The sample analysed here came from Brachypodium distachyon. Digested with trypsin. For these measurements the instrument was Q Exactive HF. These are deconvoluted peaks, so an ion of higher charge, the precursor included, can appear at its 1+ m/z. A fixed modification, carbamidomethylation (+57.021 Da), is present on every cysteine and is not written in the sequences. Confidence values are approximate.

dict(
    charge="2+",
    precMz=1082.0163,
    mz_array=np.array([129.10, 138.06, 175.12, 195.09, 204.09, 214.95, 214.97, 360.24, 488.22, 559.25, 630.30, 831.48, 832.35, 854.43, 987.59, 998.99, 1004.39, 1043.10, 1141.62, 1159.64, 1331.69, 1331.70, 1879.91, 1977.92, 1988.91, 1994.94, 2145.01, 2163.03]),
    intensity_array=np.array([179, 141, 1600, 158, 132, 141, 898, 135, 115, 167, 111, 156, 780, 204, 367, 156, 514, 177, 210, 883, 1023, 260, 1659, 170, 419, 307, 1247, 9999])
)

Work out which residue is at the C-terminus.
Arginine, R.

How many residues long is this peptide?
Number of residues: 21.

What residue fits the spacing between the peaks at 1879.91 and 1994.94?
Peak-to-peak difference 115.03; matches aspartate (D), residue mass 115.03.

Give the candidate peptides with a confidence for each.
{"APDFGAASDGDGDRNMIIGKR": "confident"}

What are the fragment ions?
2163.03: prec+, 1879.91: y18+, 175.12: y1+, 1331.69: y12+, 1159.64: y10+, 832.35: b9+, 1004.39: b11+, 1988.91: b20+, 987.59: y8+, 1994.94: y19+, 1141.62: y10-H2O+, 1977.92: y19-NH3+, 559.25: b6+, 831.48: y7+, 360.24: y3+, 488.22: b5+, 630.30: b7+

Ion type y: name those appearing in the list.
y1, y3, y7, y8, y10, y12, y18 and y19.